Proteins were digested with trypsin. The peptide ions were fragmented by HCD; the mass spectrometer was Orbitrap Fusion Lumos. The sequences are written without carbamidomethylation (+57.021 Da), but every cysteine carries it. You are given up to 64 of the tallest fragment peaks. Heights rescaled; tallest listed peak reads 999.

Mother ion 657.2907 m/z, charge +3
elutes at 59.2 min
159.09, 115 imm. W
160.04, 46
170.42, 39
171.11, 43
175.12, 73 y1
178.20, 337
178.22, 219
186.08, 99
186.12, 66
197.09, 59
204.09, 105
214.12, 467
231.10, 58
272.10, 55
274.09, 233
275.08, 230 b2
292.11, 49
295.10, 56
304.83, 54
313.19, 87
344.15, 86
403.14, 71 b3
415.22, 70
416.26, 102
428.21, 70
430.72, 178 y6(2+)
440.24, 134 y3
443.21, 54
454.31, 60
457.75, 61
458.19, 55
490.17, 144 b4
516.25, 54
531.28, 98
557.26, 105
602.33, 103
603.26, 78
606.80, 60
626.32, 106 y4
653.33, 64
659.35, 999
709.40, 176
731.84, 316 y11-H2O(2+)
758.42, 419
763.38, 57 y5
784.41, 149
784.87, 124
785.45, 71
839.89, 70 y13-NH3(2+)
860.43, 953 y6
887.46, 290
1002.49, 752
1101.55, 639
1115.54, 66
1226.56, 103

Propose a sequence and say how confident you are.
NCQSWSSM(ox)IPHWHQR [almost certain, 99%]
Likely also present: VNVDEVGGEALGR/2 at m/z 657.84, with b2 214.12, b3 313.19, y4 416.26, b4 428.21, b5 557.26, y6 602.33, y7 659.35, y8 758.42, y9 887.46, y10 1002.49, y11 1101.55